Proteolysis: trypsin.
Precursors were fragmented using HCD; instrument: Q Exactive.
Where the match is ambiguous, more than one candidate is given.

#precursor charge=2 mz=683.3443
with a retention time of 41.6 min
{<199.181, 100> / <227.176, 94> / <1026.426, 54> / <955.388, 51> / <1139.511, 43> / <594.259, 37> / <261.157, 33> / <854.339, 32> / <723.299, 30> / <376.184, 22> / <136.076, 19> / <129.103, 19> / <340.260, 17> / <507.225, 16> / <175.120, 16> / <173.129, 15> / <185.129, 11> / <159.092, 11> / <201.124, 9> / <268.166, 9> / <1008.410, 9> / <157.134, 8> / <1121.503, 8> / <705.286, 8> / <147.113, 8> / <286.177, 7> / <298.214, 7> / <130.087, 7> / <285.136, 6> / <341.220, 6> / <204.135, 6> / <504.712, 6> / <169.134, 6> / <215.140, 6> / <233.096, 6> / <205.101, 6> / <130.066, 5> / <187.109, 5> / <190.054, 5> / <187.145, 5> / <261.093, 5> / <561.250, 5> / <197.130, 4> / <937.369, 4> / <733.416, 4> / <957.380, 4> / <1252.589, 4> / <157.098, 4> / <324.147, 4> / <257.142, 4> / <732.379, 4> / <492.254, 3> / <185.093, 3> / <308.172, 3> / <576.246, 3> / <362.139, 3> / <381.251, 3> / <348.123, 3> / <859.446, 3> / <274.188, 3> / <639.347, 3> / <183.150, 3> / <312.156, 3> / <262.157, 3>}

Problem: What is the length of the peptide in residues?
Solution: 13 residues.

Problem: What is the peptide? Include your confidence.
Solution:
  LLLATMESMN(+0.98)GGK | 99%

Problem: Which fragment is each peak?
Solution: 147.113 (y(1)), 204.135 (y(2)), 261.157 (y(3)), 376.184 (y(4)), 507.225 (y(5)), 594.259 (y(6)), 723.299 (y(7)), 854.339 (y(8)), 955.388 (y(9)), 1026.426 (y(10)), 1139.511 (y(11)), 1252.589 (y(12)), 227.176 (b(2)), 340.260 (b(3)), 129.103 (y(1)-H2O), 130.087 (y(1)-NH3), 187.109 (y(2)-NH3), 576.246 (y(6)-H2O), 705.286 (y(7)-H2O), 1008.410 (y(10)-H2O), 504.712 (y(10)-H2O²⁺), 1121.503 (y(11)-H2O), 561.250 (y(11)-H2O²⁺), 199.181 (a(2)), 157.134 (LA-CO internal), 185.129 (LA internal), 205.101 (TM-CO internal), 233.096 (TM internal), 261.093 (ME internal), 268.166 (LAT-H2O internal), 286.177 (LAT internal), 298.214 (LLA internal), 348.123 (MES internal), 362.139 (TME internal)